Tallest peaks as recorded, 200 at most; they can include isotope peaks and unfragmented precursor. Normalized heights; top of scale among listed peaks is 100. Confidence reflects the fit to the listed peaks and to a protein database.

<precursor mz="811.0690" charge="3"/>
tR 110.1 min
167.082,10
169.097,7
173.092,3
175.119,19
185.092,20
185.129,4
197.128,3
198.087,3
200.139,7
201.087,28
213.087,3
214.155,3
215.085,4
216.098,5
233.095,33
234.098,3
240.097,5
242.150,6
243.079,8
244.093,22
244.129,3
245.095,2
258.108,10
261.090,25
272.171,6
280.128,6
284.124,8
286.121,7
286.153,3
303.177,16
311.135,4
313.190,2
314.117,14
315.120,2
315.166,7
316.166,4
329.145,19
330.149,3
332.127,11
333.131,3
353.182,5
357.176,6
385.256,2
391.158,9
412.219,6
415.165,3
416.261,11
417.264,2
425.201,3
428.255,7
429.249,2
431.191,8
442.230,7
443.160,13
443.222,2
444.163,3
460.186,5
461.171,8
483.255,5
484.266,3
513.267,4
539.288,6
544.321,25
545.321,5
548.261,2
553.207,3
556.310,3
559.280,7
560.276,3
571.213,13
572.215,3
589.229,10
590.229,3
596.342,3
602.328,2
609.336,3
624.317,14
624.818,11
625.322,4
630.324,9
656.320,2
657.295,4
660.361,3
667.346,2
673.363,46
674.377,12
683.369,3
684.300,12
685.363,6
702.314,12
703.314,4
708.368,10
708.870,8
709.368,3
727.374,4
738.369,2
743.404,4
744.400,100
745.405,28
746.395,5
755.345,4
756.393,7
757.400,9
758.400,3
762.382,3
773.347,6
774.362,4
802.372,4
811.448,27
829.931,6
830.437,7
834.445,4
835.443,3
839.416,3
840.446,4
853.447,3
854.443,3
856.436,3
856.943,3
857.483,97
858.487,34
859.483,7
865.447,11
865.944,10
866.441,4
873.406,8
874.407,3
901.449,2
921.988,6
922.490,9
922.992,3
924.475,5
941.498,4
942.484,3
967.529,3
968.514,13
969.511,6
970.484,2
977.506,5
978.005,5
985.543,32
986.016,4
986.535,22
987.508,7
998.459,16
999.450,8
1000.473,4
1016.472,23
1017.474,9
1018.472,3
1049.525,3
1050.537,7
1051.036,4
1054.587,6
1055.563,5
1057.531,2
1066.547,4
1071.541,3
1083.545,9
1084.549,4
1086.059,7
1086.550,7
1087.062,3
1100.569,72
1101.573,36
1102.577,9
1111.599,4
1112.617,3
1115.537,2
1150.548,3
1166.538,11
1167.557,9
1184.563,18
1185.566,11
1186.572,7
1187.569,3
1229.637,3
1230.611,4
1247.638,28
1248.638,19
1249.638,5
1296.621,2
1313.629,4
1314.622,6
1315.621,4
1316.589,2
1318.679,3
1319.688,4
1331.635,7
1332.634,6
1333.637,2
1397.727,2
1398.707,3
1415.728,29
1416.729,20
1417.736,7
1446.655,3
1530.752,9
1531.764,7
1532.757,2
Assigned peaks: 175.12: y1 | 303.18: y2 | 416.26: y3 | 544.32: y4 | 673.36: y5 | 744.40: y6 | 857.48: y7 | 429.25: y7^2 | 985.54: y8 | 1100.57: y9 | 1247.64: y10 | 624.32: y10^2 | 1318.68: y11 | 1415.73: y12 | 708.37: y12^2 | 1530.75: y13 | 829.93: y14^2 | 865.45: y15^2 | 921.99: y16^2 | 986.02: y17^2 | 1050.54: y18^2 | 1086.06: y19^2 | 261.09: b2 | 332.13: b3 | 461.17: b4 | 589.23: b5 | 702.31: b6 | 773.35: b7 | 901.45: b8 | 1016.47: b9 | 1184.56: b11 | 1331.64: b12 | 1446.66: b13 | 286.15: y2-NH3 | 727.37: y6-NH3 | 967.53: y8-H2O | 968.51: y8-NH3 | 484.27: y8-H2O^2 | 1083.55: y9-NH3 | 1229.64: y10-H2O | 1230.61: y10-NH3 | 1397.73: y12-H2O | 1398.71: y12-NH3 | 856.44: y15-H2O^2 | 977.51: y17-NH3^2 | 243.08: b2-H2O | 314.12: b3-H2O | 443.16: b4-H2O | 571.21: b5-H2O | 684.30: b6-H2O | 755.35: b7-H2O | 998.46: b9-H2O | 548.26: b10-H2O^2 | 1313.63: b12-H2O | 233.10: a2 | 169.10: int PA | 173.09: int AE-CO | 185.09: int DP-CO | 185.13: int IA | 200.14: int AK | 201.09: int AE | 213.09: int DP | 214.16: int QI-CO | 216.10: int N(deam)Q-CO | 240.10: int EQ-H2O | 242.15: int QI | 244.09: int N(deam)Q | 244.13: int KD | 258.11: int EQ | 284.12: int DPA | 311.14: int AEQ-H2O | 313.19: int QIA | 315.17: int AKD | 316.17: int PAF | 329.15: int AEQ | 357.18: int N(deam)QL | 391.16: int FN(deam)Q | 412.22: int AKDP | 431.19: int DPAF | 442.23: int AEQI | 460.19: int MAEQ | 234.10: a2 M+1 | 245.10: int N(deam)Q M+1 | 315.12: b3-H2O M+1 | 330.15: int AEQ M+1 | 333.13: b3 M+1 | 417.26: y3 M+1 | 444.16: b4-H2O M+1 | 545.32: y4 M+1 | 572.22: b5-H2O M+1 | 590.23: b5 M+1 | 624.82: y10^2 M+1 | 625.32: y10^2 M+2 | 703.31: b6 M+1 | 708.87: y12^2 M+1 | 709.37: y12^2 M+2 | 745.41: y6 M+1 | 830.44: y14^2 M+1 | 856.94: y15-H2O^2 M+1 | 858.49: y7 M+1 | 859.48: y7 M+2 | 865.94: y15^2 M+1 | 866.44: y15^2 M+2 | 922.49: y16^2 M+1 | 922.99: y16^2 M+2 | 969.51: y8-NH3 M+1 | 978.01: y17-NH3^2 M+1 | 1017.47: b9 M+1 | 1018.47: b9 M+2 | 1051.04: y18^2 M+1 | 1084.55: y9-NH3 M+1 | 1101.57: y9 M+1 | 1102.58: y9 M+2 | 1185.57: b11 M+1 | 1186.57: b11 M+2 | 1187.57: b11 M+3 | 1248.64: y10 M+1 | 1249.64: y10 M+2 | 1314.62: b12-H2O M+1 | 1315.62: b12-H2O M+2 | 1319.69: y11 M+1 | 1332.63: b12 M+1 | 1333.64: b12 M+2 | 1416.73: y12 M+1 | 1417.74: y12 M+2 | 1531.76: y13 M+1 | 1532.76: y13 M+2
Proposed peptides:
#1 EMAEQIAKDPAFN(deam)QLAEQLQR 99%
Elemental formula: C104H167N29O36S
Monoisotopic mass: 2430.1849 Da
Cleavages seen: 19 of 20
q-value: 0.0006
Precursor neutral mass: 2430.185 Da

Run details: organism=Arabidopsis thaliana. Sample details: material: seedlings; time: 8 days growth, 6 h biotin labelling; medium: liquid medium; extract: streptavidin-purified biotinylated proteins, on-bead trypsin digest. The protease here was trypsin. Data acquired on Q Exactive Plus.